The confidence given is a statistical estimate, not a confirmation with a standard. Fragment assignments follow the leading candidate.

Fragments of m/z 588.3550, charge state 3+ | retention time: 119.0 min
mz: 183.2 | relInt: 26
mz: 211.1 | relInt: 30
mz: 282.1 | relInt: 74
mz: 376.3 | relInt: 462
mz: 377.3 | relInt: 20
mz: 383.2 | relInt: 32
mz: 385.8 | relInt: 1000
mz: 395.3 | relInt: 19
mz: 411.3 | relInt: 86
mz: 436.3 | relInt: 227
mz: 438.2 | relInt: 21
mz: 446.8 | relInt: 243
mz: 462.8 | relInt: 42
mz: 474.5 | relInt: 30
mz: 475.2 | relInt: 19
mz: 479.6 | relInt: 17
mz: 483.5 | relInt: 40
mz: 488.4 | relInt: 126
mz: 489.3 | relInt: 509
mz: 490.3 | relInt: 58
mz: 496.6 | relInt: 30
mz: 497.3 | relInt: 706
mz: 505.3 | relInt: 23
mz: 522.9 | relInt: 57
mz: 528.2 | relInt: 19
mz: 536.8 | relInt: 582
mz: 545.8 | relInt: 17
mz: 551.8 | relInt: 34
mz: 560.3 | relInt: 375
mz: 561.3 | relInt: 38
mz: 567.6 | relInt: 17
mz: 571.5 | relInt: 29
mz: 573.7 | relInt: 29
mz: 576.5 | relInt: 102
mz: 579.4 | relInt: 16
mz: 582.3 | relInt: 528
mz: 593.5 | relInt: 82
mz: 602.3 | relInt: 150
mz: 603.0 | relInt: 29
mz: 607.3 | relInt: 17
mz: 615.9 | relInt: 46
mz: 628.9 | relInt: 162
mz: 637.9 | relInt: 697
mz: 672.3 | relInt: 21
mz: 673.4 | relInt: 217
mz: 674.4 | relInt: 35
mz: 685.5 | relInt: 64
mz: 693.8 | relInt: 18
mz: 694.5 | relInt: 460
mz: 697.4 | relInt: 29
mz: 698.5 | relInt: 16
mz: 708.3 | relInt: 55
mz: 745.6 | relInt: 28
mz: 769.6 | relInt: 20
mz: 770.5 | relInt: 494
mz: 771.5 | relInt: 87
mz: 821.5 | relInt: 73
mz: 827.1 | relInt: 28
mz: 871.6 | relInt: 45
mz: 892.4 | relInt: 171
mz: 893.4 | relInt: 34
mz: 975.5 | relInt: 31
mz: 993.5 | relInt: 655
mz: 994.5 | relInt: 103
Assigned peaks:
- y5++, 385.8
- b7++, 497.3
- b10++, 637.9
- b7+, 993.5
- b8-H2O++, 536.8
- precursor-H2O+++, 582.3
- y2+, 489.3
- y5+, 770.5
- y1+, 376.3
- b11++, 694.5
- y3+, 560.3
- b6++, 446.8
- y6++, 436.3
- y4+, 673.4
- b6+, 892.4
- y10++ or b10-H2O++, 628.9
- b9++, 602.3
- b7-H2O++, 488.4
- b7+ 13C, 994.5
- y9-H2O++, 576.5
- y5+ 13C, 771.5
- b5++, 411.3
- b9-H2O++, 593.5
- b5+, 821.5
- b4+, 708.3
- y6+, 871.6
- y7-H2O++, 462.8
- y3+ 13C, 561.3
- y4+ 13C, 674.4
- b6+ 13C, 893.4
- b7-H2O+, 975.5
- y1+ 13C, 377.3
Suggested sequence: [TMT6plex]-YNSNLATPIAIK[TMT6plex] [near certain]
Modified residues: a TMT 6/10/11-plex tag on the N-terminus and a TMT 6/10/11-plex tag on K12; Formula: C75[13C]8H137N17[15N]2O22; Monoisotopic mass: 1762.0395 Da; Precursor error: +2.1 ppm; Explained intensity: 90%; Cleavages seen: 8 of 11; Taxon: Homo sapiens; Measured neutral mass: 1762.043 Da; Residues whose order the peaks leave open: Y1-N4

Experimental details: Taxon: Homo sapiens. Conditions of this sample: run type: fraction series; strain: Jurkat; material: cells; health: T-cell acute lymphoblastic leukemia cell line; time: 4 hours; tmt channels: vehicle (DMSO) x3, ALV1 1 µM, ALV2 1 µM; fraction: 1. Cleavage enzyme: trypsin. How were the spectra acquired? On Orbitrap Fusion Lumos, using CID. Fragment masses are of low resolution, good to about 0.5 m/z.